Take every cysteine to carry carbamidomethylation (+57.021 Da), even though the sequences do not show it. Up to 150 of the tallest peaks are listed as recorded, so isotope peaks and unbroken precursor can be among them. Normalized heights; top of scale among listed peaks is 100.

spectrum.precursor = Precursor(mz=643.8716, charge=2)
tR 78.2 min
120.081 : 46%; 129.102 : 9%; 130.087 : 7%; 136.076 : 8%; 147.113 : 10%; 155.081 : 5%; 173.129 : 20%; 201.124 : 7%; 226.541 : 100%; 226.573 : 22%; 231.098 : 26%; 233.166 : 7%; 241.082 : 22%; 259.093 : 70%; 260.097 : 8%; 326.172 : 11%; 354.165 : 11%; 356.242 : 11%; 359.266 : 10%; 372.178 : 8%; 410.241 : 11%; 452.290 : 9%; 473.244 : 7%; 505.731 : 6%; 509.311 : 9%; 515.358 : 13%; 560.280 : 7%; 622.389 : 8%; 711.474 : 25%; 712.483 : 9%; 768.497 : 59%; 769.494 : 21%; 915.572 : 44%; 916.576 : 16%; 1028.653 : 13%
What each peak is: y1 +K at 147.11, y3 +VI at 359.27, y5 +GV at 515.36, y7 +PV at 711.47, y7²⁺ at 356.24, y8 +G at 768.50, y9 +F at 915.57, y10 +I at 1028.65, b2 +EE at 259.09, b3 +I at 372.18, y1-H2O at 129.10, y1-NH3 at 130.09, b2-H2O at 241.08, b3-H2O at 354.17, a2 at 231.10, int(GP) at 155.08, int(PVGVV) at 452.29, imm(F) at 120.08, b2 13C at 260.10, y7 13C at 712.48, y8 13C at 769.49, y9 13C at 916.58
Top candidate: EEIFGPVGVVIK
Estimated confidence: 99%
Competing matches: nothing close
Modifications: none | Theoretical neutral mass: 1285.7282 Da | Share of listed intensity explained: 67% | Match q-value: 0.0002

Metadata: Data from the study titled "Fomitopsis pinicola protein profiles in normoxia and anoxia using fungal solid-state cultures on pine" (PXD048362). In terms of species, the sample is from Fomitopsis pinicola. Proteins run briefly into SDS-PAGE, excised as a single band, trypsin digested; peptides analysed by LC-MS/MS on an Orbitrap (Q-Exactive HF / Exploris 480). Protease: trypsin. Data acquired on Orbitrap Exploris 480.